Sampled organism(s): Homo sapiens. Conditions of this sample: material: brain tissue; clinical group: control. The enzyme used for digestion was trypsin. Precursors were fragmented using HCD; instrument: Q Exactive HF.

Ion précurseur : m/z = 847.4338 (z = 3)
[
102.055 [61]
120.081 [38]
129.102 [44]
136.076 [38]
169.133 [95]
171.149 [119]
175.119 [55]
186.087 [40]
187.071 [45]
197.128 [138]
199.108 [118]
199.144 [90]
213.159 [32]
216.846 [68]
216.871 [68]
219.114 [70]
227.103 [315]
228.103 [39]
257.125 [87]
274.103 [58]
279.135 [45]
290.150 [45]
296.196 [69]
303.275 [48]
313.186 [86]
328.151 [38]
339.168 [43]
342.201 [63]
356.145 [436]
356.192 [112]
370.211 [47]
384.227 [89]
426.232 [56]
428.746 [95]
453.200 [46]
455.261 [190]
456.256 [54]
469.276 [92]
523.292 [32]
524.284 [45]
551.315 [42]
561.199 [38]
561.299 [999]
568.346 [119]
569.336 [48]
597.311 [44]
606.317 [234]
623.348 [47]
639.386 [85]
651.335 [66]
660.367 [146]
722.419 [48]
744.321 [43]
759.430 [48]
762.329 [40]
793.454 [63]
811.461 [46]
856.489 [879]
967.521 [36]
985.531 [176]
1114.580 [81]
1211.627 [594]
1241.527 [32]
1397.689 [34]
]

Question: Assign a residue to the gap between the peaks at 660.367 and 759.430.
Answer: They sit 99.063 apart, and that matches valine (V) (residue mass 99.068).

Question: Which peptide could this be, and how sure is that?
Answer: VVNAAIATASSASGEPEEPVVPSTTR (99%)

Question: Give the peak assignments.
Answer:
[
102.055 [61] imm E
120.081 [38] none
129.102 [44] none
136.076 [38] none
169.133 [95] int(PV-CO)
171.149 [119] a2
175.119 [55] y1
186.087 [40] int(NA)
187.071 [45] int(GE)
197.128 [138] int(PV)
199.108 [118] int(EP-CO)
199.144 [90] b2
213.159 [32] none
216.846 [68] none
216.871 [68] none
219.114 [70] none
227.103 [315] int(EP)
228.103 [39] none
257.125 [87] int(NAA)
274.103 [58] int(SGE)
279.135 [45] none
290.150 [45] none
296.196 [69] int(PVV)
303.275 [48] none
313.186 [86] b3
328.151 [38] none
339.168 [43] none
342.201 [63] none
356.145 [436] int(EPE)
356.192 [112] int(VNAA)
370.211 [47] int(NAAI)
384.227 [89] b4
426.232 [56] none
428.746 [95] y8^2
453.200 [46] int(PEEP)
455.261 [190] b5
456.256 [54] none
469.276 [92] none
523.292 [32] none
524.284 [45] none
551.315 [42] b6-NH3
561.199 [38] none
561.299 [999] y5
568.346 [119] b6
569.336 [48] none
597.311 [44] y11-H2O^2
606.317 [234] y11^2
623.348 [47] none
639.386 [85] b7
651.335 [66] int(PEEPVV)
660.367 [146] y6
722.419 [48] b8-H2O
744.321 [43] none
759.430 [48] y7
762.329 [40] none
793.454 [63] b9-H2O
811.461 [46] b9
856.489 [879] y8
967.521 [36] b11-H2O
985.531 [176] b11
1114.580 [81] y10
1211.627 [594] y11
1241.527 [32] none
1397.689 [34] y13
]

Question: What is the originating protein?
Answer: Spectrin beta chain, non-erythrocytic 2 (SPTBN2, O15020), residues 2322 to 2347.

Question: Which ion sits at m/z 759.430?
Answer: The annotation at m/z 759.430 is y7, which stands for the last 7 residues (VVPSTTR), charge 1+.